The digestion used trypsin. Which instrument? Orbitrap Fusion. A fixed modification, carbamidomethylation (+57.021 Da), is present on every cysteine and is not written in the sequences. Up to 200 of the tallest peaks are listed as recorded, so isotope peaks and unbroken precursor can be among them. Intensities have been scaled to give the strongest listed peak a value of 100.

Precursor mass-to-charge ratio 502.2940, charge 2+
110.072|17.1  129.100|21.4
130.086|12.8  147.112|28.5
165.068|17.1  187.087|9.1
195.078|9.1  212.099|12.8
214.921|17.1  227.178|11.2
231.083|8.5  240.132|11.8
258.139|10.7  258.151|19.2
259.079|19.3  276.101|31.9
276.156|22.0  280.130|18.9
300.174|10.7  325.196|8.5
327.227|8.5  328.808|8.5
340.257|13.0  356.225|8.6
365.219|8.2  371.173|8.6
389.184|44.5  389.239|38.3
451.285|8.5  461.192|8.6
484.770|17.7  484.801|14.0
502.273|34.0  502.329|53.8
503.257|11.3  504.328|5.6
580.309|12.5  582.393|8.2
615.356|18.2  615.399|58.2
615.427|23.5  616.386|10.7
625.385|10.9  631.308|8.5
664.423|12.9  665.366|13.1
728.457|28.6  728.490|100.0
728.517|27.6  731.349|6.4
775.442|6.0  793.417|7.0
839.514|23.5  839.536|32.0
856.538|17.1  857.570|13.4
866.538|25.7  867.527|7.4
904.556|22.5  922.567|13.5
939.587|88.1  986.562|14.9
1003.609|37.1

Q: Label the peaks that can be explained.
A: 147.112 [y1] | 276.156 [y2] | 389.239 [y3] | 615.399 [y5] | 728.490 [y6] | 856.538 [y7] | 276.101 [b2] | 389.184 [b3] | 615.356 [b5] | 129.100 [y1-H2O] | 130.086 [y1-NH3] | 839.514 [y7-NH3] | 259.079 [b2-NH3] | 371.173 [b3-H2O] | 340.257 [int. LIL]

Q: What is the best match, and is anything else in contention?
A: M[Oxidation]QLILLEK - 0.99

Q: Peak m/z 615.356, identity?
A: m/z 615.356, ion b5, the first 5 residues (MQLIL), charge 1+.